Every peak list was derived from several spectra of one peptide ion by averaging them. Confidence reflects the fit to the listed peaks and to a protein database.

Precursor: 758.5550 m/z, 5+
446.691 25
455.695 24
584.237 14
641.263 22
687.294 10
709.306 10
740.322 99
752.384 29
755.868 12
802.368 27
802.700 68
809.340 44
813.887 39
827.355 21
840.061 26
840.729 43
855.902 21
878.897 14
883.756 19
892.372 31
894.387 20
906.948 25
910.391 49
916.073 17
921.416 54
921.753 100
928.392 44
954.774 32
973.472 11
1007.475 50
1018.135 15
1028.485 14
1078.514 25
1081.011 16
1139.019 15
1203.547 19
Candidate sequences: {"SSSNHAGVSTVDELEDFAMGKPQSVHALNAEEFER": "probable, 90%"}
PTMs: none; Matched intensity: 68%; Stretches of unproven order: S1-A6, D12-E13, E15-D16, F17-K21, P22-H26, N29-A30, E31-R35
Fragment ions: 455.695: b(10)-H2O++, 584.237: b(6), 641.263: b(7), 709.306: y(5), 740.322: b(8), 802.368: y(21)+++, 802.700: y(21)+++ M+1, 809.340: b(9)-H2O, 813.887: y(14)++, 827.355: b(9), 840.061: y(22)+++, 894.387: y(7), 910.391: b(10)-H2O, 921.416: y(24)+++, 921.753: y(24)+++ M+1, 928.392: b(10), 1007.475: y(8), 1078.514: y(9), 1081.011: y(19)++

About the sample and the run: Species of origin: Zea mays. These are CID spectra.